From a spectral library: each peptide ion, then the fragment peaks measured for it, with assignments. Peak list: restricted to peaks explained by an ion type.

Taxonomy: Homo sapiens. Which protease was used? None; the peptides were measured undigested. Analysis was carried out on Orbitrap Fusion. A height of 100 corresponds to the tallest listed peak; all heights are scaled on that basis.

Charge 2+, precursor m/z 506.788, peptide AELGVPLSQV
101.070 : 11 imm(Q)
102.055 : 16 imm(E)
118.086 : 18 y1
173.092 : 67 a2
201.087 : 90 b2
229.118 : 34 y2-NH3
246.145 : 16 y2
254.150 : 7 internal GVP
270.181 : 16 internal LGV
280.166 : 22 internal PLS-H2O
298.177 : 40 internal PLS
300.155 : 11 internal ELG
314.171 : 19 b3
316.151 : 38 y3-NH3
329.183 : 8 internal LSQ
333.177 : 29 y3
343.198 : 10 a4
367.234 : 6 internal LGVP
371.193 : 41 b4
442.266 : 28 a5
452.250 : 6 b5-H2O
470.261 : 28 b5
525.304 : 18 y5-H2O
526.288 : 9 y5-NH3
543.314 : 100 y5
567.312 : 12 b6
Certainty: 0.99

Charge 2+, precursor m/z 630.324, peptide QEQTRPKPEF
101.069 : 8 a1
120.081 : 5 imm(F)
166.086 : 5 y1
199.108 : 23 internal PE-CO
226.155 : 15 internal PK
227.103 : 51 internal PE
230.114 : 16 a2
240.098 : 14 b2-H2O
241.082 : 11 b2-NH3
258.109 : 9 b2
277.118 : 14 y2-H2O
369.141 : 11 b3-NH3
374.171 : 7 y3-H2O
392.182 : 70 y3
474.750 : 7 b8-NH3++
501.773 : 6 y8++
617.330 : 14 y5
625.306 : 7 b5-H2O
626.290 : 40 b5-NH3
643.317 : 22 b5
723.336 : 5 b6-NH3
740.367 : 36 b6
756.404 : 5 y6-NH3
773.432 : 15 y6
850.455 : 27 b7-H2O
851.438 : 100 b7-NH3
868.464 : 88 b7
874.480 : 39 y7
965.517 : 10 b8
984.526 : 9 y8-H2O
985.514 : 17 y8-NH3
1002.537 : 75 y8
1076.548 : 69 b9-H2O
1077.530 : 5 b9-NH3
1131.578 : 28 y9
1259.641 : 63 parent
Certainty: 0.99

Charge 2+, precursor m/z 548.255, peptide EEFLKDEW
102.055 : 18 a1
120.081 : 100 imm(F)
159.092 : 42 imm(W)
205.097 : 36 y1
217.082 : 5 internal DE-CO
231.098 : 45 a2
233.165 : 18 internal FL-CO
241.082 : 26 b2-H2O
242.186 : 17 internal LK
244.130 : 16 internal KD
245.077 : 8 internal DE
259.093 : 22 b2
261.160 : 6 internal FL
316.130 : 18 y2-H2O
357.214 : 10 internal LKD
373.172 : 22 b6-NH3++
388.151 : 22 b3-H2O
389.255 : 4 internal FLK
406.163 : 5 b3
431.158 : 7 y3-H2O
486.257 : 12 internal LKDE
501.237 : 4 b4-H2O
504.283 : 22 internal FLKD
559.252 : 18 y4-H2O
577.263 : 87 y4
672.334 : 10 y5-H2O
690.347 : 41 y5
744.358 : 37 b6-H2O
762.367 : 5 b6
819.404 : 6 y6-H2O
837.415 : 23 y6
873.400 : 15 b7-H2O
Certainty: 0.99